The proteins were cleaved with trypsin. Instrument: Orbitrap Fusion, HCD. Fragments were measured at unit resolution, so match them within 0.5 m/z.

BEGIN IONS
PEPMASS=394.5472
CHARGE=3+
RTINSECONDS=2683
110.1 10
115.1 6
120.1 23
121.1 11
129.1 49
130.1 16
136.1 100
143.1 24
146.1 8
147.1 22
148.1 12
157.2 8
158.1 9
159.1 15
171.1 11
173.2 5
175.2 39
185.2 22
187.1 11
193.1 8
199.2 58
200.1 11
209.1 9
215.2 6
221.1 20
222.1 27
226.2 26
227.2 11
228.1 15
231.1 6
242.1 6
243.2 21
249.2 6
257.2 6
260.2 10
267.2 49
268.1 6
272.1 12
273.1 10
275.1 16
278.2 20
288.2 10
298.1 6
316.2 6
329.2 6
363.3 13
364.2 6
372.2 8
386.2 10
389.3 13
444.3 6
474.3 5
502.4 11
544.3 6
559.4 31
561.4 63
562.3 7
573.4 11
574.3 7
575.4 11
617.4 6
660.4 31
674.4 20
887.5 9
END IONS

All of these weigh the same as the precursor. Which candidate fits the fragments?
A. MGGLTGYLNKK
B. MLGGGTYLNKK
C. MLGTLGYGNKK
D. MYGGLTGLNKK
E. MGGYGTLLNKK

MYGGLTGLNKK, candidate D.

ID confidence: 0.99
Annotation: 129.1 is y1-H2O, 136.1 is Imm-Y, 147.1 is y1, 221.1 is y6+++, 257.2 is y2-H2O, 267.2 is a2, 275.1 is y2, 372.2 is y3-NH3, 389.3 is y3, 444.3 is y9++, 502.4 is y4, 559.4 is y5, 660.4 is y6, 887.5 is y9